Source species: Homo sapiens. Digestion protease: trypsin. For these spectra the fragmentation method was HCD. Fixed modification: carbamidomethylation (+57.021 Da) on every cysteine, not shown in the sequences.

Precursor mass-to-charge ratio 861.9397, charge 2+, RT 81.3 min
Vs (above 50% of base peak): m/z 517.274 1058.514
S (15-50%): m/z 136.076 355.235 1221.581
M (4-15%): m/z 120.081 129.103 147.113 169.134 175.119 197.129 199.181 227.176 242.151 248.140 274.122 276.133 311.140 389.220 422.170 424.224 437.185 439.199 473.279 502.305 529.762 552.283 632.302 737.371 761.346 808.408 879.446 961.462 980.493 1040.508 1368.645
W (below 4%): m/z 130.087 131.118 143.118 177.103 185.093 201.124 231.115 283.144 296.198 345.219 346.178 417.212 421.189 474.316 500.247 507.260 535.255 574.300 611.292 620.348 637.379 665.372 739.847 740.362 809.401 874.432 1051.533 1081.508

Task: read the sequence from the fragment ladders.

Converting the precursor at m/z 861.9397 (2+) to neutral mass gives 1721.865 Da.

Here is the y series, read from the C-terminus and starting from water plus a proton (19.018):
y1 175.119: +156.101 = R
y? 517.274: +342.155 = an unassigned stretch
y? 632.302: +115.028 = D
y? 761.346: +129.044 = E
y? 874.432: +113.086 = L/I
y? 961.462: +87.030 = S
y? 1058.514: +97.052 = P
y? 1221.581: +163.067 = Y
y? 1368.645: +147.064 = F
Difference between MH+ and the last y ion: 354.23 = an unassigned stretch

Starting from a proton (1.007), the b series reads from the N-terminus:
b2 227.176: +226.169 = a gap consistent with L/I + L/I
b3 355.235: +128.059 = Q
b4 502.305: +147.070 = F
b5 665.372: +163.067 = Y

The steps fix <gap 226.169>QFYPSLED<gap 342.155>R, where a mass stands for residues that they leave open. Leu and Ile weigh the same, so both are written L.

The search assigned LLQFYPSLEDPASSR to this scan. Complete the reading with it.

LL weighs 226.168, for the gap of 226.169.
PASS weighs 342.154, for the gap of 342.155.
The whole peptide comes to 1721.862 Da, against 1721.865 measured.

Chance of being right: 0.99
Marked peaks: 175.119 (y1+), 517.274 (y5+), 632.302 (y6+), 761.346 (y7+), 874.432 (y8+), 961.462 (y9+), 1058.514 (y10+), 529.762 (y10++), 1221.581 (y11+), 611.292 (y11++), 1368.645 (y12+), 227.176 (b2+), 355.235 (b3+), 502.305 (b4+), 665.372 (b5+), 500.247 (y5-NH3+), 1040.508 (y10-H2O+), 739.847 (y13-H2O++), 199.181 (a2+), 185.093 (int. PS), 201.124 (int. SL), 242.151 (int. LQ), 248.140 (int. QF-CO), 276.133 (int. QF), 283.144 (int. FY-CO), 311.140 (int. FY), 389.220 (int. LQF), 439.199 (int. QFY), 552.283 (int. LQFY), 120.081 (immonium F), 136.076 (immonium Y)